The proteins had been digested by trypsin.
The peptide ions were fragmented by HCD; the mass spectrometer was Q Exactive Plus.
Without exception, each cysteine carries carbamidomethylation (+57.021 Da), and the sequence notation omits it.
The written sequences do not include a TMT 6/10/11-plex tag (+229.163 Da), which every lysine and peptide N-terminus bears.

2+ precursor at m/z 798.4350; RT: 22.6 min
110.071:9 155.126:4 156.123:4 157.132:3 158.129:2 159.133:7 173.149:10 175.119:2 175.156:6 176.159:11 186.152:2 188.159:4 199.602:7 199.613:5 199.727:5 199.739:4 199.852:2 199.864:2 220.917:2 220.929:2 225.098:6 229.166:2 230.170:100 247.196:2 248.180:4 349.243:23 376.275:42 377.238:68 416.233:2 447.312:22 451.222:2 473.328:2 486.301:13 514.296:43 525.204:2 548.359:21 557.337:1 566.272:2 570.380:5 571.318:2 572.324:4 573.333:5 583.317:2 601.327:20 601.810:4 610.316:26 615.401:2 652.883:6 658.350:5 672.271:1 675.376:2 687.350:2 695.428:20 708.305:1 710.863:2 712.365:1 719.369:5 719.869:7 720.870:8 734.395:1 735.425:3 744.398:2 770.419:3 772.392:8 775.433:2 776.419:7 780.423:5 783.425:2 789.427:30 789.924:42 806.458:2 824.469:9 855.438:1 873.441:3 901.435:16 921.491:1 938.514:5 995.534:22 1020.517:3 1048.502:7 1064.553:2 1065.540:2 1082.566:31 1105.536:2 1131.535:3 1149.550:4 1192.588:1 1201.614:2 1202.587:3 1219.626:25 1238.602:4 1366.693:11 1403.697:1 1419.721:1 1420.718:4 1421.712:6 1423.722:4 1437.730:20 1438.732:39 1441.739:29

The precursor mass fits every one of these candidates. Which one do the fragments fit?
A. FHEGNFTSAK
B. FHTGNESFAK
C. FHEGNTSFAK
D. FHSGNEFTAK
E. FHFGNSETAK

Chosen: D (FHSGNEFTAK). b and y ions with a match: 8 for A, 8 for B, 8 for C, 19 for D and 10 for E.

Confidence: 99%
Matched peaks: 230.170: cleaved tag | 377.238: b1 | 514.296: b2 | 376.275: y1 | 789.924: p-NH3++ | 1082.566: y8 | 789.427: p-H2O++ | 610.316: y9++ | 1219.626: y9 | 349.243: a1 | 995.534: y7 | 447.312: y2 | 548.359: y3 | 601.327: b3 | 695.428: y4 | 901.435: b6 | 486.301: a2 | 110.071: Imm-H | 824.469: y5 | 772.392: b5 | 1048.502: b7 | 225.098: int HS | 658.350: b4 | 938.514: y6 | 573.333: a3 | 1149.550: b8 | 873.441: a6 | 1131.535: b8-H2O | 1202.587: b9-H2O | 1065.540: y8-NH3 | 806.458: y5-H2O | 1064.553: y8-H2O | 744.398: a5 | 566.272: b8-H2O++ | 583.317: b3-H2O | 1201.614: y9-H2O | 451.222: b6++ | 921.491: y6-NH3